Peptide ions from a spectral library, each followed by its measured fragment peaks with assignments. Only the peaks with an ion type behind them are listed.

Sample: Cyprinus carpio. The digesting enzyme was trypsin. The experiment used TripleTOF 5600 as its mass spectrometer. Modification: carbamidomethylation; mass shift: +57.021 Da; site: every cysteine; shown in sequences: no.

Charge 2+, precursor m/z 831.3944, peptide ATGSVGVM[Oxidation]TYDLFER
m/z 1182.572 i 100 ion y10-CH4SO
m/z 1246.569 i 58 ion y10
m/z 842.398 i 52 ion y6
m/z 943.447 i 49 ion y7
m/z 1090.475 i 47 ion y8
m/z 451.226 i 18 ion y3
m/z 564.313 i 14 ion y4
m/z 398.207 i 14 ion b5-H2O
m/z 1281.647 i 12 ion y11-CH4SO
m/z 1189.562 i 11 ion y9
m/z 1345.622 i 11 ion y11
m/z 679.325 i 8 ion y5
m/z 299.135 i 8 ion b4-H2O
m/z 673.327 i 8 ion y11++
m/z 701.320 i 8 ion b8-H2O
m/z 304.164 i 6 ion y2
m/z 173.092 i 6 ion b2
m/z 175.116 i 6 ion y1
m/z 212.102 i 6 ion b3-H2O
Confidence: secure, 99%

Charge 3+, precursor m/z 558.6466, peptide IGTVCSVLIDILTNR
m/z 731.403 i 100 ion y6
m/z 503.297 i 85 ion y4
m/z 390.209 i 70 ion y3
m/z 616.382 i 40 ion y5
m/z 957.589 i 30 ion y8
m/z 1058.553 i 30 ion b10
m/z 600.278 i 25 ion b6-H2O
m/z 175.118 i 20 ion y1
m/z 699.339 i 19 ion b7-H2O
m/z 844.480 i 15 ion y7
m/z 347.137 i 10 ion int. VCS
m/z 717.347 i 10 ion b7
m/z 830.453 i 10 ion b8
m/z 1125.663 i 5 ion y10-H2O
Confidence: secure, 99%

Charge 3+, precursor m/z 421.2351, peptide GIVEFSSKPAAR
m/z 716.400 i 100 ion y7
m/z 414.244 i 91 ion y4
m/z 143.116 i 73 ion a2
m/z 546.298 i 54 ion b5
m/z 629.372 i 45 ion y6
m/z 863.485 i 42 ion y8
m/z 496.762 i 42 ion y9++
m/z 432.239 i 28 ion y8++
m/z 487.759 i 28 ion y9-H2O++
m/z 171.112 i 24 ion b2
m/z 120.080 i 17 ion imm F
m/z 216.134 i 13 ion int. SK
m/z 845.465 i 13 ion y8-H2O
m/z 992.518 i 10 ion y9
Confidence: secure, 99%

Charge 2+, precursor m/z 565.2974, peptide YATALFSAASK
m/z 895.497 i 100 ion y9
m/z 610.322 i 78 ion y6
m/z 723.404 i 65 ion y7
m/z 235.110 i 56 ion b2
m/z 207.111 i 54 ion a2
m/z 136.077 i 39 ion imm Y
m/z 318.146 i 31 ion b3-H2O
m/z 556.290 i 31 ion prec-H2O++
m/z 305.179 i 26 ion y3
m/z 230.115 i 19 ion int. SAA
m/z 463.248 i 19 ion y5
m/z 389.178 i 19 ion b4-H2O
m/z 878.424 i 19 ion b9-H2O
m/z 966.537 i 19 ion y10
m/z 129.102 i 15 ion y1-H2O
m/z 376.217 i 15 ion y4
Confidence: secure, 99%

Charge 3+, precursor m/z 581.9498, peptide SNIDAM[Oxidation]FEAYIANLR
m/z 473.284 i 100 ion y4
m/z 820.467 i 73 ion y7
m/z 586.365 i 71 ion y5
m/z 749.430 i 65 ion y6
m/z 136.076 i 32 ion imm Y
m/z 402.246 i 22 ion y3
m/z 949.513 i 17 ion y8
m/z 175.120 i 13 ion y1
m/z 630.253 i 13 ion b6-H2O
m/z 456.260 i 11 ion y4-NH3
m/z 995.407 i 11 ion b9
m/z 102.056 i 9 ion imm E
m/z 648.271 i 9 ion b6
m/z 202.084 i 9 ion b2
m/z 501.224 i 9 ion b5
m/z 277.120 i 9 ion int. FE
m/z 484.212 i 8 ion b5-NH3
m/z 315.164 i 7 ion b3
m/z 1141.452 i 7 ion b10-NH3
m/z 185.130 i 6 ion int. IA
m/z 931.507 i 6 ion y8-H2O
m/z 795.333 i 5 ion b7
Confidence: secure, 99%